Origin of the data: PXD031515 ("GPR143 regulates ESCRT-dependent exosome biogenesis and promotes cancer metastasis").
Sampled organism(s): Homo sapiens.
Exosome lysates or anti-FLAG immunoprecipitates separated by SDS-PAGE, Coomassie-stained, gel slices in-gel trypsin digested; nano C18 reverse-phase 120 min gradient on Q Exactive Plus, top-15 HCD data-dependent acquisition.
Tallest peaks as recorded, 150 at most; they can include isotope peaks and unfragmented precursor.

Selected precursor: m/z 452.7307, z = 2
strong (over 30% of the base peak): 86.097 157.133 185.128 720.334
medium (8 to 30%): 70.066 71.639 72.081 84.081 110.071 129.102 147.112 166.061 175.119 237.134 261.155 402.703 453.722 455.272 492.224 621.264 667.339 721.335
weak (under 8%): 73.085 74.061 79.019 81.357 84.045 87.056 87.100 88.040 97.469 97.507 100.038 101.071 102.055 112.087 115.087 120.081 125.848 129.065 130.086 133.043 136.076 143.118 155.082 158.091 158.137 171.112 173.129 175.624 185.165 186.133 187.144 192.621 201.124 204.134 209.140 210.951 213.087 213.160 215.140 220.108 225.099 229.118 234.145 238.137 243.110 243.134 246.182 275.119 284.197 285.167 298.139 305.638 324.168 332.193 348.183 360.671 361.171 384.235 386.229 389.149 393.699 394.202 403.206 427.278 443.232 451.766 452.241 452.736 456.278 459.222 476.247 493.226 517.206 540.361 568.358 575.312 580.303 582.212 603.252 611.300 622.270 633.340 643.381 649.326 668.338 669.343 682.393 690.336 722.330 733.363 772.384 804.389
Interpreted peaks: y(1) = 147.112, y(2) = 204.134, y(3) = 261.155, y(4) = 332.193, y(5) = 492.224, y(6) = 621.264, y(7) = 720.334, y(7)++ = 360.671, b(2) = 185.128, b(3) = 284.197, y(1)-H2O = 129.102, y(1)-NH3 = 130.086, y(6)-H2O = 603.252, a(2) = 157.133, p++ = 452.736, AG-CO internal = 101.071, AG internal = 129.065, IV-CO internal = 185.165, VE-CO internal = 201.124, IV internal = 213.160, VE internal = 229.118, VEC[Carbamidomethyl] internal = 389.149, imm(V) = 72.081, imm(E-H2O) = 84.045, imm(K-NH3) = 84.081, imm(L/I) = 86.097, imm(E) = 102.055, imm(C(cam)) = 133.043, imm(V) 13C = 73.085, imm(L/I) 13C = 87.100, a(2) 13C = 158.137, b(2) 13C = 186.133, y(7)++ 13C = 361.171, y(5) 13C = 493.226, y(6) 13C = 622.270, y(7) 13C = 721.335, y(7) 13C2 = 722.330
Putative peptide: AIVEC[Carbamidomethyl]AGGK, probability 0.99
Formula: C37H65N11O13S | Calculated mass: 903.4484 Da | Precursor error: -1.7 ppm | Explained intensity: 61% | Backbone bonds with an ion: 7 of 8 | Protein's organism: Homo sapiens | Neutral mass: 903.447 Da | Order not fixed by the main ion series: A1-I2